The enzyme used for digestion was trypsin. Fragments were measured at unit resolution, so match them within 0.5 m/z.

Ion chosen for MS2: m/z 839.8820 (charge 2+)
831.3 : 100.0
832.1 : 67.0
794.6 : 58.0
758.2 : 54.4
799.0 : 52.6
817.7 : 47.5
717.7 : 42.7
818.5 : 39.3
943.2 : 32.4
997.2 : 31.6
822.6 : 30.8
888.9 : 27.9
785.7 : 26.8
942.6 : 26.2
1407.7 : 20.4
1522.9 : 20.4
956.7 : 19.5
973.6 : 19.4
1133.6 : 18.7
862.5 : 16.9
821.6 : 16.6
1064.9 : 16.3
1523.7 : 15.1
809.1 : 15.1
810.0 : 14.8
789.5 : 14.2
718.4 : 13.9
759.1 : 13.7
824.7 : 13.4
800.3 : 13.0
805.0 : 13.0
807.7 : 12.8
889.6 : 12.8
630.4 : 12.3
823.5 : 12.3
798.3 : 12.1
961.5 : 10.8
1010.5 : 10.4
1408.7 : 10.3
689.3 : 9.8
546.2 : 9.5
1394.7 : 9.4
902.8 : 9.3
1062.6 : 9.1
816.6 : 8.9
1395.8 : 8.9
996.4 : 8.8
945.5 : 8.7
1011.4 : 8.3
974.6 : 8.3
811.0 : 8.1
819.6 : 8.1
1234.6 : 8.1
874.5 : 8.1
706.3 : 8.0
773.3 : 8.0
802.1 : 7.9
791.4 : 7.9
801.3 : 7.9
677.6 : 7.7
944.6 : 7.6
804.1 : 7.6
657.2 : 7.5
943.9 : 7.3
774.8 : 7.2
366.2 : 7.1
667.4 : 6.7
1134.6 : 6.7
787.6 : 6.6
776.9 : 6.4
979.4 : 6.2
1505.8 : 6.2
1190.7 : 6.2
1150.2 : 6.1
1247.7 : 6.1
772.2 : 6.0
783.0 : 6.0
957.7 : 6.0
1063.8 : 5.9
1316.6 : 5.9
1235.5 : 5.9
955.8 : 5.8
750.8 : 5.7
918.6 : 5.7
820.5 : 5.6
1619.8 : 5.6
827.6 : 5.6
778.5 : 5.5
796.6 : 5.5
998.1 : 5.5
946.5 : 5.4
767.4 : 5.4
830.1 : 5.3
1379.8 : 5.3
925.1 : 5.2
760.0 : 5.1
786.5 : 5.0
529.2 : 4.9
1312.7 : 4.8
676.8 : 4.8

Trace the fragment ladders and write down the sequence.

Precursor: m/z 839.8820; charge: 2+; neutral mass: 1677.749 Da.

y ions, from the C-terminus, starting at water plus a proton (19.018):
y ion 706.3: +687.3 = a gap (residues unknown)
y ion 862.5: +156.2 = a gap that fits R, or G + V (order open)
y ion 961.5: +99.0 = V
y ion 1062.6: +101.1 = T
y ion 1234.6: +172.0 = a gap that fits A + T, or D + G (order open)
y ion 1394.7: +160.1 = C(+57.02)
y ion 1522.9: +128.2 = K/Q
Last y ion to MH+: 155.9 = R

b series, read from the N-terminus, starting from a proton (1.007):
b ion 718.4: +717.4 = a gap (residues unknown)
b ion 874.5: +156.1 = a gap that fits R, or G + V (order open)
b ion 973.6: +99.1 = V
b ion 1190.7: +217.1 = a gap that fits C(+57.02) + G (order open)
b ion 1247.7: +57.0 = G
b ion 1407.7: +160.0 = C(+57.02)
Subtract the last b ion from the whole peptide (MH+, less water): 253.0 = a gap that fits P + R (order open)

Between the cleavages of b 874.5 and y 862.5, by the precursor mass: 57.2 = G

These steps get as far as R(K/Q)C(cam)<gap 172.0>TVGV<gap 217.1>GC(cam)<gap 253.0>, leaving the gaps open.

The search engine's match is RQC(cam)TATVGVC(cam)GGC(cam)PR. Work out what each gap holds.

172.0: TA, 172.085 by calculation
217.1: C(cam)G, 217.052 by calculation
253.0: PR, 253.154 by calculation
Whole peptide: calculated 1677.750 Da, measured 1677.749.

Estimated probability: 99%
Matched peaks: 706.3 [y6] | 862.5 [y8] | 961.5 [y9] | 1062.6 [y10] | 1234.6 [y12] | 1394.7 [y13] | 1522.9 [y14] | 718.4 [b6] | 874.5 [b8] | 973.6 [b9] | 1190.7 [b11] | 1247.7 [b12] | 1407.7 [b13] | 944.6 [y9-NH3] | 789.5 [a7] | 1379.8 [a13] | 546.2 [y5 or b4] | 1133.6 [y11 or b10] | 831.3 [prec-H2O^2] | 974.6 [b9 M+1] | 1235.5 [y12 M+1] | 1395.8 [y13 M+1] | 1408.7 [b13 M+1] | 1523.7 [y14 M+1]